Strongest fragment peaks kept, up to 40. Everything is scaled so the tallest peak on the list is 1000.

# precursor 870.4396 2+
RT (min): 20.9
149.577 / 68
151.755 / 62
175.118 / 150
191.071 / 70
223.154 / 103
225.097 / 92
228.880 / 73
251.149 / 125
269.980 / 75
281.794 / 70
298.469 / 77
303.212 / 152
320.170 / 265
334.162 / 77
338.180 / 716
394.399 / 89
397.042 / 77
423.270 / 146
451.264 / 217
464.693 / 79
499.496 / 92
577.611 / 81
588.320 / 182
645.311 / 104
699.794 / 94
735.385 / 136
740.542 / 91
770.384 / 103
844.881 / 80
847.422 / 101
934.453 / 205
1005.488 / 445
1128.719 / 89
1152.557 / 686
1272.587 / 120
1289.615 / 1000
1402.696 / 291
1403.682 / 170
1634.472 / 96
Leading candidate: LSHIHFASNTEAEKR
Conf.: 99%
Alternative assignments: none found
Mods: none | Theoretical neutral mass: 1738.8751 Da | Matched intensity: 77%
Annotated peaks:
y1: 175.118
internal-HI-28: 223.154
internal-SH: 225.097
internal-HI: 251.149
y2: 303.212
b3-18: 320.170
b3: 338.180
a4: 423.270
b4: 451.264
b5: 588.320
y11(2+): 645.311
b6: 735.385
y13(2+): 770.384
y7: 847.422
y8: 934.453
y9: 1005.488
y10: 1152.557
y11-17: 1272.587
y11: 1289.615
y12: 1402.696

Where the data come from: Taxon: Flavobacterium johnsoniae UW101. Recorded for this sample: strain: UW101; material: soluble fraction; extract: SDS-PAGE gel bands, trypsin digest. Digestion enzyme: trypsin. Instrument for these spectra: Orbitrap Fusion Lumos.